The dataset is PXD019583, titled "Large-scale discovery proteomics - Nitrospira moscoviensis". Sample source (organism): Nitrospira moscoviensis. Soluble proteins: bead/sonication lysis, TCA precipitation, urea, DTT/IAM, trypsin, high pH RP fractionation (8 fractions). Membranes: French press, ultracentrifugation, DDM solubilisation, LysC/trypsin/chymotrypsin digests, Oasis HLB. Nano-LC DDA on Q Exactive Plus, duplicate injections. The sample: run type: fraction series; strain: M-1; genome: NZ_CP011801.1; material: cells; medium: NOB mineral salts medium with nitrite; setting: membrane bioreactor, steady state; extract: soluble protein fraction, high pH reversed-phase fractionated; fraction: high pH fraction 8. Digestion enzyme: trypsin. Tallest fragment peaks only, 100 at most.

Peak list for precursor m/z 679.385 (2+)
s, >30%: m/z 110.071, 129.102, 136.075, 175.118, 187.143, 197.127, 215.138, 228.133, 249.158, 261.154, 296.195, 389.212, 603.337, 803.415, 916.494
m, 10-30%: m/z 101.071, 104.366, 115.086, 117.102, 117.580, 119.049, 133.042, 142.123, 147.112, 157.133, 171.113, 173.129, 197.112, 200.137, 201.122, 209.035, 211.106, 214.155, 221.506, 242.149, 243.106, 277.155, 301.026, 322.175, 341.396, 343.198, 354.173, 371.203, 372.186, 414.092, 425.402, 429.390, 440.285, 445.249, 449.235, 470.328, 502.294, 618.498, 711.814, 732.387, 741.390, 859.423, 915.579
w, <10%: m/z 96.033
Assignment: LTVQIAETLQNK
Posterior probability: 99%
Modified residues: none; Calculated mass: 1356.7613 Da; Intensity explained: 40%; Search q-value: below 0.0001; Species: Nitrospira moscoviensis; Neutral mass: 1356.755 Da; Stretches of unproven order: L1-T2, V3-Q4
Ion assignments:
y1 +K	147.112
y2 +N	261.154
y3 +Q	389.212
y4 +L	502.294
y5 +T	603.337
y6 +E	732.387
y7 +A	803.415
y8 +I	916.494
b2 +LT	215.138
y1-H2O	129.102
y3-H2O	371.203
y3-NH3	372.186
b2-H2O	197.127
b3-H2O	296.195
a2	187.143
internal TLQ	343.198
immonium Q	101.071